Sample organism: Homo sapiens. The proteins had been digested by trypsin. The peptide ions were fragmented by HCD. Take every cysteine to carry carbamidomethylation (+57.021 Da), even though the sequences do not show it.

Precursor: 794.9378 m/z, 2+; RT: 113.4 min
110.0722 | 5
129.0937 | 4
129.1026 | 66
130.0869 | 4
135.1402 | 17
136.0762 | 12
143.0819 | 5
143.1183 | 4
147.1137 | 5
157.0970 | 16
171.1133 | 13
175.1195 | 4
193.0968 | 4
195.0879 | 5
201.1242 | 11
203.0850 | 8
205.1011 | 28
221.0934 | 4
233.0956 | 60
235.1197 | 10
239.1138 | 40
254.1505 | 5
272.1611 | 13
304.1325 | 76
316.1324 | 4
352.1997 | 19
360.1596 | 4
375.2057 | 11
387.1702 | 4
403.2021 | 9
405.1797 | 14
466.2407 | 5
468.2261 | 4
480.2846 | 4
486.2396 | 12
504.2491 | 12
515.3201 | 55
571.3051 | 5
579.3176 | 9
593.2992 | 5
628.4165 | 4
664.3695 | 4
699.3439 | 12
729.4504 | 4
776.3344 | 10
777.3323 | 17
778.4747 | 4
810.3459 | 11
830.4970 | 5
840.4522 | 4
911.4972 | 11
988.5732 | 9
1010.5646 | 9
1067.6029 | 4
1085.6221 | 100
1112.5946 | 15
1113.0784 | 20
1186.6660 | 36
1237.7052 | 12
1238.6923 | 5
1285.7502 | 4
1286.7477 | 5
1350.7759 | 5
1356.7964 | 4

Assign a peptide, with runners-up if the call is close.
TMAVTPGTTTLPATVK
Conf.: 99%

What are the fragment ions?
129.1026 [y(1)-18]; 130.0869 [y(1)-17]; 143.1183 [int(AV-28)]; 147.1137 [y(1)]; 171.1133 [int(AV)]; 201.1242 [int(VT)]; 203.0850 [int(MA)]; 205.1011 [a(2)]; 233.0956 [b(2)]; 254.1505 [int(AVT-18)]; 272.1611 [int(AVT)]; 304.1325 [b(3)]; 375.2057 [a(4)]; 403.2021 [b(4)]; 486.2396 [b(5)-18]; 504.2491 [b(5)]; 515.3201 [y(5)]; 729.4504 [y(7)]; 830.4970 [y(8)]; 988.5732 [y(10)]; 1067.6029 [y(11)-18]; 1085.6221 [y(11)]; 1186.6660 [y(12)]; 1285.7502 [y(13)]; 1286.7477 [y(13) M+1]

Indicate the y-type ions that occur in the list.
y1, y5, y7, y8, y10, y11, y12 and y13.

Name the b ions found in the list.
b2, b3, b4 and b5.

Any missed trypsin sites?
No missed sites.

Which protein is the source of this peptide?
Host cell factor 1 (HCFC1, P51610), residues 579 to 594.